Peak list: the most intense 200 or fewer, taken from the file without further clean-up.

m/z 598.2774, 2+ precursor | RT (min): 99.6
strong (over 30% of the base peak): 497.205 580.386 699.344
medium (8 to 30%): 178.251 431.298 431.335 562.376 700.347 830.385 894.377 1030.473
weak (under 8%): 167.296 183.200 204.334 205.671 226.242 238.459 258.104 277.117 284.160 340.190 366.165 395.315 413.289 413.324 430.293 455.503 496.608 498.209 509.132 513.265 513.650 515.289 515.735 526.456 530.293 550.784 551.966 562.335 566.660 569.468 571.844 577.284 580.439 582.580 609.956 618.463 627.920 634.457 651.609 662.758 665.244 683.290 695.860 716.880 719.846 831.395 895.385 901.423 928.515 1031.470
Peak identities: 366.165 is y3+ +AEF, 497.205 is y4+ +M, 683.290 is y5+ +W, 894.377 is y7+ +PN, 513.265 is b5+, 699.344 is b6+ +W, 830.385 is b7+ +M, 901.423 is b8+ +A, 1030.473 is b9+ +E, 277.117 is y2-H2O+, 284.160 is b3-H2O+, 498.209 is y4+ isotope, 700.347 is b6+ isotope, 831.395 is b7+ isotope, 895.385 is y7+ isotope, 1031.470 is b9+ isotope
Peptide call: STLPNWMAEF
Assignment confidence: confident, 99%
Alternatives: none
Modifications: none
Molecular formula: C55H78N12O16S
Mass error: +1.9 ppm
Matched intensity: 39%
Backbone bonds with an ion: 6 of 9
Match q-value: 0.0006
Taxon: Homo sapiens
Measured neutral mass: 1194.540 Da

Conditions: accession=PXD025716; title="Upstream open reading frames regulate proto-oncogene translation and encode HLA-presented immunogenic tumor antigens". The analysed material came from Homo sapiens. Conditions of this sample: material: CD34-enriched hematopoietic progenitor cells from mobilized blood; clinical group: benign (no hematological malignancy); extract: HLA class I peptides (W6/32 immunoaffinity); method: nano-LC-MS/MS, Orbitrap Fusion Lumos, CID, positive. Take into account that no protease digestion was applied to these peptides. How were the ions fragmented? By CID.